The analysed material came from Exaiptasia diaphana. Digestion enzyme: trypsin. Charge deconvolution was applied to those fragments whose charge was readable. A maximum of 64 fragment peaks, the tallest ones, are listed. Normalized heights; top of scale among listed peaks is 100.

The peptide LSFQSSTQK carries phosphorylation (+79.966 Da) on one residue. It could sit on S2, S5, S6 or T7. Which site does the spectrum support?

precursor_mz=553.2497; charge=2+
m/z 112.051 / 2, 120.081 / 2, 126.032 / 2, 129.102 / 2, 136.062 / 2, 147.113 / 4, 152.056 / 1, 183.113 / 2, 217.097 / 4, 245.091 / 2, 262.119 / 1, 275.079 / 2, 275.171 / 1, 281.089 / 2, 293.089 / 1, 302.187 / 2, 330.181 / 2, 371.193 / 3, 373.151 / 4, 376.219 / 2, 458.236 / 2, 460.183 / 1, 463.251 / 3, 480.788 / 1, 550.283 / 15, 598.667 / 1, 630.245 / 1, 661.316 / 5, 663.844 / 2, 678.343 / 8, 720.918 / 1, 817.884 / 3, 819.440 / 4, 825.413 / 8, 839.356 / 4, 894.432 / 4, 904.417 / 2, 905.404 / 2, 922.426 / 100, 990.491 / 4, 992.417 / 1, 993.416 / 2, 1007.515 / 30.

Judged by y5+ at 550.283, y6+ at 678.343 and y7+ at 825.413, the fit is to S2 and not to S5. S2 accounts for y5+ at 550.283, y6+ at 678.343 and y7+ at 825.413, which S6 cannot do. When tested against y5+ at 550.283, y6+ at 678.343 and y7+ at 825.413, the placement at S2 holds and the placement at T7 does not. The location is S2: LS[Phospho]FQSSTQK.

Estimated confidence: almost certain
Peak labels:
147.113 y1+ +K
275.171 y2+ +Q
376.219 y3+ +T
463.251 y4+ +S
550.283 y5+ +S
678.343 y6+ +Q
825.413 y7+ +F
992.417 y8+ +S[Phospho]
281.089 b2+ +LS[Phospho]
129.102 y1-H2O+
661.316 y6-NH3+
894.432 y8-H3PO4+
183.113 b2-H3PO4+
330.181 b3-H3PO4+
458.236 b4-H3PO4+
120.081 imm F
993.416 y8+ M+1